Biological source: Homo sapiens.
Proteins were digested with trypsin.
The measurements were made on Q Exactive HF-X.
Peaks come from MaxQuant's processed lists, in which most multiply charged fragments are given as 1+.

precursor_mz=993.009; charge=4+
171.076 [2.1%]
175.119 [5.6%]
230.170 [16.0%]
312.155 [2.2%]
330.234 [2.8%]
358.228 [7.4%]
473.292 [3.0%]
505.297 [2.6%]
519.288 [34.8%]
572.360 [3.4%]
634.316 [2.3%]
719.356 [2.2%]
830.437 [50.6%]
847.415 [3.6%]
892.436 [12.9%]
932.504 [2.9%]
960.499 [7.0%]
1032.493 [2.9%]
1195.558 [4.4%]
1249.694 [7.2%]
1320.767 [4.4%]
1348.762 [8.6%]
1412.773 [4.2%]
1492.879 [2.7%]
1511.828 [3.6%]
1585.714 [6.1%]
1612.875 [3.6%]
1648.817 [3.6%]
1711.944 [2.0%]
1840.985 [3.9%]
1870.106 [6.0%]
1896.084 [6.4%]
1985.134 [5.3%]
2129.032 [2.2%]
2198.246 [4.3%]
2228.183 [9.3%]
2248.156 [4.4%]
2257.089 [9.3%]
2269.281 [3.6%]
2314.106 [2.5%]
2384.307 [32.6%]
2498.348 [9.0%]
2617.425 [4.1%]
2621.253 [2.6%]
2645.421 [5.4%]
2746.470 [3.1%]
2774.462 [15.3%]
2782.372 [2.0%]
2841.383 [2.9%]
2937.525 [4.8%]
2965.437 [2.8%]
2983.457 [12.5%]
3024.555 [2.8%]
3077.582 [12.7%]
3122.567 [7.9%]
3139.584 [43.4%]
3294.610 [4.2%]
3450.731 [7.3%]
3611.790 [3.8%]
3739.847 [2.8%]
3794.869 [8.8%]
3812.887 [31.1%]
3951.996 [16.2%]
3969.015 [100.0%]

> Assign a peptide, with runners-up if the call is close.
[TMT6plex]-QFSANDK[TMT6plex]VYTVEK[TMT6plex]ADNFEYSDPVDGSISR
Estimated probability: 0.99
Other possibilities: none close

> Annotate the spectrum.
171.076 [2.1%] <?>
175.119 [5.6%] <y1>
230.170 [16.0%] <intact tag>
312.155 [2.2%] <int. DPV>
330.234 [2.8%] <a1>
358.228 [7.4%] <b1>
473.292 [3.0%] <int. DK[TMT6plex]>
505.297 [2.6%] <b2>
519.288 [34.8%] <y5>
572.360 [3.4%] <int. DK[TMT6plex]V>
634.316 [2.3%] <y6>
719.356 [2.2%] <?>
830.437 [50.6%] <y8>
847.415 [3.6%] <?>
892.436 [12.9%] <b6>
932.504 [2.9%] <?>
960.499 [7.0%] <?>
1032.493 [2.9%] <y10>
1195.558 [4.4%] <y11>
1249.694 [7.2%] <b7>
1320.767 [4.4%] <a8>
1348.762 [8.6%] <b8>
1412.773 [4.2%] <?>
1492.879 [2.7%] <?>
1511.828 [3.6%] <b9>
1585.714 [6.1%] <y14>
1612.875 [3.6%] <b10>
1648.817 [3.6%] <?>
1711.944 [2.0%] <b11>
1840.985 [3.9%] <b12>
1870.106 [6.0%] <?>
1896.084 [6.4%] <?>
1985.134 [5.3%] <?>
2129.032 [2.2%] <y17>
2198.246 [4.3%] <b13>
2228.183 [9.3%] <?>
2248.156 [4.4%] <?>
2257.089 [9.3%] <?>
2269.281 [3.6%] <b14>
2314.106 [2.5%] <?>
2384.307 [32.6%] <b15>
2498.348 [9.0%] <b16>
2617.425 [4.1%] <a17>
2621.253 [2.6%] <y21>
2645.421 [5.4%] <b17>
2746.470 [3.1%] <a18>
2774.462 [15.3%] <b18>
2782.372 [2.0%] <?>
2841.383 [2.9%] <?>
2937.525 [4.8%] <b19>
2965.437 [2.8%] <?>
2983.457 [12.5%] <?>
3024.555 [2.8%] <b20>
3077.582 [12.7%] <y23>
3122.567 [7.9%] <b21-NH3>
3139.584 [43.4%] <b21>
3294.610 [4.2%] <?>
3450.731 [7.3%] <b24>
3611.790 [3.8%] <y28>
3739.847 [2.8%] <?>
3794.869 [8.8%] <b28>
3812.887 [31.1%] <?>
3951.996 [16.2%] <?>
3969.015 [100.0%] <precursor>

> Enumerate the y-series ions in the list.
y1, y5, y6, y8, y10, y11, y14, y17, y21, y23 and y28.